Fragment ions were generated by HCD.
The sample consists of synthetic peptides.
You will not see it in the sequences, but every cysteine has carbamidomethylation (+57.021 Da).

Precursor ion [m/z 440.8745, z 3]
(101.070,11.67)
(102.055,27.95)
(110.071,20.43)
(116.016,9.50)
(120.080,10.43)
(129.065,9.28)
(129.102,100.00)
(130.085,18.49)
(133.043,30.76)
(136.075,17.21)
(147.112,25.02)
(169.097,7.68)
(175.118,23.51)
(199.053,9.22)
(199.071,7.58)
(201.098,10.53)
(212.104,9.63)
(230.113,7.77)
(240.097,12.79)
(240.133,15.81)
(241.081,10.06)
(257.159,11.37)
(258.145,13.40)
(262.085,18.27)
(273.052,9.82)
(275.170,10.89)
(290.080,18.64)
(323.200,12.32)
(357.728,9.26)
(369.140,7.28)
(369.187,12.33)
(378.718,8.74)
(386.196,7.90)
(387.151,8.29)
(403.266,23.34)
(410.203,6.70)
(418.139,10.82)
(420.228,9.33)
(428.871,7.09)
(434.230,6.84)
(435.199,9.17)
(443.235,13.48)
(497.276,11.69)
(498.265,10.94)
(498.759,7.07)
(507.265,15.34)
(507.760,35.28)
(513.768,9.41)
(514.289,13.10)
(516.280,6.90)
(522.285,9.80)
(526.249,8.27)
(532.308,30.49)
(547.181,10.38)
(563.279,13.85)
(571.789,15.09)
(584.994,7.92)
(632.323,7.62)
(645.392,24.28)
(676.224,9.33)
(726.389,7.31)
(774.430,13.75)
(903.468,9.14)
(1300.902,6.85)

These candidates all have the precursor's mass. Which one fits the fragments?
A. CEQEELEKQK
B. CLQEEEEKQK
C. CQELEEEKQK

The answer is A. Count of matched b and y ions: 12 for A, 4 for B and 6 for C.

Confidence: 0.99
Assigned peaks:
y1 147.112
y2 275.170
y3 403.266
y4 532.308
y5 645.392
y5++ 323.200
y6 774.430
y7 903.468
b2 290.080
b3 418.139
b4 547.181
b5 676.224
y1-H2O 129.102
y1-NH3 130.085
y2-H2O 257.159
y2-NH3 258.145
y6-H2O++ 378.718
y7-H2O++ 443.235
y8-H2O++ 507.265
y8-NH3++ 507.760
y9-H2O++ 571.789
a1 133.043
a2 262.085
parent-NH3+++ 435.199
int EQE-H2O 369.140
int EQE 387.151
immonium Q 101.070
immonium E 102.055